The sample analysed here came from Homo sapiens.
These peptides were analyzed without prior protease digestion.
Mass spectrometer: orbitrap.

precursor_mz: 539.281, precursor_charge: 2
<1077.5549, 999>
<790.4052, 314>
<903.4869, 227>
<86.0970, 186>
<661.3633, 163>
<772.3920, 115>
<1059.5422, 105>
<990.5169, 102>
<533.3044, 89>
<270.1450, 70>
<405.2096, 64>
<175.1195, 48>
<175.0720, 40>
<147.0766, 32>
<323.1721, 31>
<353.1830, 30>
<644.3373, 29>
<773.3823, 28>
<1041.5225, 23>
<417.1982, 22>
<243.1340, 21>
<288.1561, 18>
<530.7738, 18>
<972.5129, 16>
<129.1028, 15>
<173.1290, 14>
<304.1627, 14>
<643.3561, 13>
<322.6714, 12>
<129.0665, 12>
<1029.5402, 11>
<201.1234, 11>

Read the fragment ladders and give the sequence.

Given a precursor m/z of 539.281 and a charge of 2+, the neutral mass equals 1076.547 Da.

Reading the y ions from the C-terminus, with water plus a proton (19.018) as the start:
y1 175.1195: +156.1017 = R
y2 304.1627: +129.0432 = E
y3 405.2096: +101.0469 = T
y4 533.3044: +128.0948 = K
y5 661.3633: +128.0589 = Q
y6 790.4052: +129.0419 = E
y7 903.4869: +113.0817 = L/I
y8 990.5169: +87.0300 = S
From: last y ion; to: whole peptide (MH+); difference: 87.04 = S

With a proton (1.007) as the starting point, the b ladder from the N-terminus reads:
b2 175.0720: +174.0647 = a gap that fits A + C, or S + S (order open)
b3 288.1561: +113.0841 = L/I
b4 417.1982: +129.0421 = E

matched_peptide = SSIEQKTER; calculated_mass = 1076.546 Da. The steps do not tell L from I, so the letters chosen there are not shown by the ladders.

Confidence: very strong
Ion assignments: 86.0970 (imm. L/I), 147.0766 (a2), 173.1290 (int. SI-CO), 175.0720 (b2), 175.1195 (y1), 201.1234 (int. SI), 243.1340 (int. IE), 270.1450 (b3-H2O), 288.1561 (b3), 304.1627 (y2), 322.6714 (y5-NH3 2+), 405.2096 (y3), 417.1982 (b4), 533.3044 (y4), 643.3561 (y5-H2O), 644.3373 (y5-NH3), 661.3633 (y5), 772.3920 (y6-H2O), 773.3823 (y6-NH3), 790.4052 (y6), 903.4869 (y7), 972.5129 (y8-H2O), 990.5169 (y8), 1077.5549 (parent)